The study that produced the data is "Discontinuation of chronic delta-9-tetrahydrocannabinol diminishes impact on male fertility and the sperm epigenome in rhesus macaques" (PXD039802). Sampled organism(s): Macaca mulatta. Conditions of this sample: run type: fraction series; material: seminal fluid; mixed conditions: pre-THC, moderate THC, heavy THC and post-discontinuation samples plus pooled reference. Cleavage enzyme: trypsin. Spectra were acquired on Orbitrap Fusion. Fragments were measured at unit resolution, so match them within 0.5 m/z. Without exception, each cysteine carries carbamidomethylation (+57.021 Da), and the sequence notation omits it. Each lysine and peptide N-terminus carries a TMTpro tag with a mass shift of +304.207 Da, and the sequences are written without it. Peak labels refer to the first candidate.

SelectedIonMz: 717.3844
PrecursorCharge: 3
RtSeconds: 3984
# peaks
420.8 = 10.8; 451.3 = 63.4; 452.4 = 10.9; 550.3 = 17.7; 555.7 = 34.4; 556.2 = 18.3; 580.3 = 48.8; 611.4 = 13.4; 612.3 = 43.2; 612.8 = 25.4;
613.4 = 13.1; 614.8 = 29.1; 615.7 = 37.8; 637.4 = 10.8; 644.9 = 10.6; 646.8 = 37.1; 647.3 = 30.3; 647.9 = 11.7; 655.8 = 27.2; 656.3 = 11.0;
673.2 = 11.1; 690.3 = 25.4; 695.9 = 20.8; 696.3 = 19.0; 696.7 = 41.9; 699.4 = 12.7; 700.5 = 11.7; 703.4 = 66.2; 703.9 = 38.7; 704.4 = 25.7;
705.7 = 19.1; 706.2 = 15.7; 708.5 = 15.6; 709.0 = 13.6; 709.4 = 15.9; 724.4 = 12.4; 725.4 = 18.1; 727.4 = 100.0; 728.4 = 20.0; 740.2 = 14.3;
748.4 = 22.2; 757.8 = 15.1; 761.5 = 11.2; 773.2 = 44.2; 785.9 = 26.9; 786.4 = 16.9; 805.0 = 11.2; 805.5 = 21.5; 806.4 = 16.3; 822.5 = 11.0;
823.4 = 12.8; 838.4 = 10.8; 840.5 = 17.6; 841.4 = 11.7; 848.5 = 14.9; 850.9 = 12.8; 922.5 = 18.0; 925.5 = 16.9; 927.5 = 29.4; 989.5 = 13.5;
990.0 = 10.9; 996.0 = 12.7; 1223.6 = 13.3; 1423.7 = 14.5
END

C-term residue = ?
K, lysine.

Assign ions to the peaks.
- y_1 +K, 451.3
- y_2 +E, 580.3
- y_3 +M[+15.9949], 727.4
- y_4 +I, 840.5
- y_4^2, 420.8
- y_5 +S, 927.5
- y_10^2, 773.2
- b_5, 848.5
- b_7^2 +DM[+15.9949], 555.7
- b_8 +L, 1223.6
- b_8^2, 612.3
- b_9^2 +S, 655.8
- b_10 +I, 1423.7
- b_11^2 +M[+15.9949], 785.9
- y_3-18, 709.4
- y_4-18, 822.5
- b_9-18^2, 646.8
- b_10-18^2 or b_4-17, 703.4
- y_11^2 or y_4-17, 823.4
- y_1 iso1, 452.4
- y_3 iso1, 728.4
- y_4 iso1, 841.4

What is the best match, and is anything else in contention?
{"VTTNQDM[+15.9949]LSIM[+15.9949]EK": 0.99}

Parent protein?
Plasma protease C1 inhibitor (SERPING1, F7F4G6), residues 530 to 542 (not unique: other genes encoding it, 1).

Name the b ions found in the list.
b5, b7, b8, b9, b10 and b11.